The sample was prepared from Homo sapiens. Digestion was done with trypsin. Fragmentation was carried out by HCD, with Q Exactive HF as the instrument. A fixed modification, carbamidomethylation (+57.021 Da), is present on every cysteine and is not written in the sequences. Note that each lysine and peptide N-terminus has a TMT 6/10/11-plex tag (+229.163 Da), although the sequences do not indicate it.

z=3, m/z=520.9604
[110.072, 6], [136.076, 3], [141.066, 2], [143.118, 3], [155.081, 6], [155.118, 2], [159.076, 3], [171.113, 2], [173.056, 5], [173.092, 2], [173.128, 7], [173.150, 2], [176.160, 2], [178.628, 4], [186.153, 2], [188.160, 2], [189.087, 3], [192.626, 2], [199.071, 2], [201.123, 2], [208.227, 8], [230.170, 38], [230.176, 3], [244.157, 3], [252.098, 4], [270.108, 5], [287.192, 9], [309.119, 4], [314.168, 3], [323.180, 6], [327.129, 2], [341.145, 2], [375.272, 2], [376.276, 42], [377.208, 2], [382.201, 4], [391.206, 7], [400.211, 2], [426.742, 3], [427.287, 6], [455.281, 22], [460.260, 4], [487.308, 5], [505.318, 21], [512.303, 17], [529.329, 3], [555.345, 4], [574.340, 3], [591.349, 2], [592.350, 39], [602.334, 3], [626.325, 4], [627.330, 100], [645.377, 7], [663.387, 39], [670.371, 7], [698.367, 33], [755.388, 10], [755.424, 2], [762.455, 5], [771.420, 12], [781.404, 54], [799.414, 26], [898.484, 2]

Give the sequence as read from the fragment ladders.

The precursor ion at m/z 520.9604 carries charge 3+, so its neutral mass is 1559.859 Da.

y series, C-terminal end first, starting from the mass of water plus a proton (19.018):
y1 376.276: +357.258 = K(+229.16)
y2 505.318: +129.042 = E
y3 592.350: +87.032 = S
y4 663.387: +71.037 = A
y5 762.455: +99.068 = V
The last y ion falls 798.41 short of MH+, which corresponds to a stretch of undetermined residues

Stepping through the b ions from the N-terminus, beginning from a proton (1.007):
b1 287.192: +286.185 = G with the terminal +229.16
b3 455.281: +168.089 = possibly A + P
b4 512.303: +57.022 = G
b5 627.330: +115.027 = D
b6 698.367: +71.037 = A
b7 799.414: +101.047 = T
b8 898.484: +99.070 = V

Partial sequence: G(168.089 Da)GDATVASEK.

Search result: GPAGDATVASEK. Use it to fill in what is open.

PA weighs 168.090, for the gap of 168.089.
Its calculated mass is 1559.856 Da, and the precursor gives 1559.859.

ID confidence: 0.99
Annotation:
- 376.276: y1
- 505.318: y2
- 592.350: y3
- 663.387: y4
- 762.455: y5
- 287.192: b1
- 455.281: b3
- 512.303: b4
- 627.330: b5
- 698.367: b6
- 799.414: b7
- 898.484: b8
- 487.308: y2-H2O
- 244.157: y2-H2O++
- 574.340: y3-H2O
- 645.377: y4-H2O
- 781.404: b7-H2O
- 427.287: a3
- 670.371: a6
- 771.420: a7
- 141.066: internal AS-H2O
- 143.118: internal VA-CO
- 155.081: internal AT-H2O
- 159.076: internal AS
- 171.113: internal VA
- 173.056: internal GD
- 173.092: internal AT
- 173.128: internal TV-CO
- 201.123: internal TV
- 341.145: internal PAGD
- 230.170: intact tag